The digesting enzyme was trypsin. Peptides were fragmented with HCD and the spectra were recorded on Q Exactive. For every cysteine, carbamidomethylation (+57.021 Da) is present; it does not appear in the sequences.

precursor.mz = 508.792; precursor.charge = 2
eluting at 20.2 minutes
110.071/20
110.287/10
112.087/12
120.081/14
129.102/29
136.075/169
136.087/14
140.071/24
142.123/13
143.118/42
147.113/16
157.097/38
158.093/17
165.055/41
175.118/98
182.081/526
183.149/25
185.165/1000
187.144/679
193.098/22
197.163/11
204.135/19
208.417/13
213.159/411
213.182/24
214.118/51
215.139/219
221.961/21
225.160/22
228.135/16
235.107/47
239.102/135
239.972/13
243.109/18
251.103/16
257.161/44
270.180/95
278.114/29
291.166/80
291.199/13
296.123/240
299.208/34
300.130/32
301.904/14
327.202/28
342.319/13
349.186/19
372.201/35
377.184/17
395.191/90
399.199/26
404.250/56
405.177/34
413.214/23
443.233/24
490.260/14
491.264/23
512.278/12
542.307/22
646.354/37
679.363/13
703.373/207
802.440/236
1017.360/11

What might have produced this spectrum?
{"TLVGNQLSGK": "secure, 99%"}

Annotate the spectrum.
a2 = 187.144; y8 = 802.440; b2 = 215.139; y7 = 703.373; int LVG = 270.180; y3 = 291.166; y4 = 404.250; y6 = 646.354; int GNQ = 300.130; y1-H2O = 129.102; int VGNQ = 399.199; int GNQL = 413.214; y2 = 204.135; y1 = 147.113

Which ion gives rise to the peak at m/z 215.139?
Peak at m/z 215.139, assigned b2: the first 2 residues (TL), charge 1+.

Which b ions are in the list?
b2.

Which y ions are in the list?
y1, y2, y3, y4, y6, y7 and y8.

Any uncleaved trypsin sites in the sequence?
The peptide contains none.